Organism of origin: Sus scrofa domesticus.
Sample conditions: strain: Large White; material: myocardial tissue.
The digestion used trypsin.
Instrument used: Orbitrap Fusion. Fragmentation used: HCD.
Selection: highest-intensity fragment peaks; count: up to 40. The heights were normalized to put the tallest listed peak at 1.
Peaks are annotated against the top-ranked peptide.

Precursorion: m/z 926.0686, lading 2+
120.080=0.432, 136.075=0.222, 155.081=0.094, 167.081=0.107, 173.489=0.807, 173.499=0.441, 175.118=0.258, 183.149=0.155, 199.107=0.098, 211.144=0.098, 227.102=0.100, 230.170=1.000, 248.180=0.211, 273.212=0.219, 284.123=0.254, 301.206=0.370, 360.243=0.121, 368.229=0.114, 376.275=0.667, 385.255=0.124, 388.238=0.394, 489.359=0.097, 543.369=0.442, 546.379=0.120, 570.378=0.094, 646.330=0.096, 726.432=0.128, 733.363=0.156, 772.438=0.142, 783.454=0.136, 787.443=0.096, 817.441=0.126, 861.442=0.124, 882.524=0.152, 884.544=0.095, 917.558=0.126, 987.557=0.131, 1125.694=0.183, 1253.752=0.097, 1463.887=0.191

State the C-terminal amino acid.
Arginine (R).

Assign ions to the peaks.
175.118 [y1+] | 385.255 [y3+] | 1125.694 [y11+] | 1253.752 [y12+] | 1463.887 [y14+] | 301.206 [b1+] | 388.238 [b2+] | 726.432 [b5+] | 783.454 [b6+] | 882.524 [b7+] | 368.229 [y3-NH3+] | 273.212 [a1+] | 360.243 [a2+] | 917.558 [precursor-NH3++] | 230.170 [intact tag]

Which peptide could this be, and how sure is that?
- [TMT6plex]-ASPLQGVLSSLLAPLR (99%)

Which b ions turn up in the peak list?
b1, b2, b5, b6 and b7.

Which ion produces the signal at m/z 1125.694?
That's y11+ at m/z 1125.694, in other words the last 11 residues (GVLSSLLAPLR), charge 1+.

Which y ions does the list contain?
y1, y3, y11, y12 and y14.